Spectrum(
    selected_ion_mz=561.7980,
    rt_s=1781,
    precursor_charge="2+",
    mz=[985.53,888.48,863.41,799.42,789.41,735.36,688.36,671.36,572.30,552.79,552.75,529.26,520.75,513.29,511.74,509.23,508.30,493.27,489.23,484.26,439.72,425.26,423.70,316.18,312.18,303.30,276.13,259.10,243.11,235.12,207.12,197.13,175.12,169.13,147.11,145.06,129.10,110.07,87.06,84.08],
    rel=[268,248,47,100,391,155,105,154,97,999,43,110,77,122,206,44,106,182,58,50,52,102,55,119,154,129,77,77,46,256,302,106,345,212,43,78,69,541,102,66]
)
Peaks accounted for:
m/z 175.12: y(1)+ +R
m/z 316.18: y(5)++
m/z 688.36: y(6)+ +G
m/z 789.41: y(7)+ +T
m/z 888.48: y(8)+ +V
m/z 985.53: y(9)+ +P
m/z 493.27: y(9)++
m/z 235.12: b(2)+ +HP
m/z 484.26: y(9)-H2O++
m/z 207.12: a(2)+
m/z 552.79: parent-H2O++
m/z 169.13: internal-PV-CO
m/z 197.13: internal-PV
m/z 110.07: H immonium
Interpretation: HPVTGEVVER (confidence 99%)
Modifications: none; Formula: C48H79N15O16; Error: -1.3 ppm; Cleavages seen: 6 of 9; Organism: Mus musculus
Likely also present: SGNQYM[Oxidation]LHR/2 at m/z 561.26, with b(2)+ 145.06, b(3)+ 259.10, y(2)+ 312.18, y(3)+ 425.26, y(4)+ 572.30, y(5)+ 735.36, y(6)+ 863.41

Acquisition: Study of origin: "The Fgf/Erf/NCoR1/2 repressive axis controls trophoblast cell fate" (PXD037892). The sample was sourced from Mus musculus. Recorded for this sample: strain: TSGFP trophoblast stem cell line; material: trophoblast stem cells; genotype: Tbl1x-3xFlag overexpression; treatment: PD0325901; dose: 3 µM; extract: anti-FLAG co-immunoprecipitation of nuclear extract, on-bead digest; method: Q Exactive HF. Proteins were cut into peptides with trypsin. Fragmentation | HCD.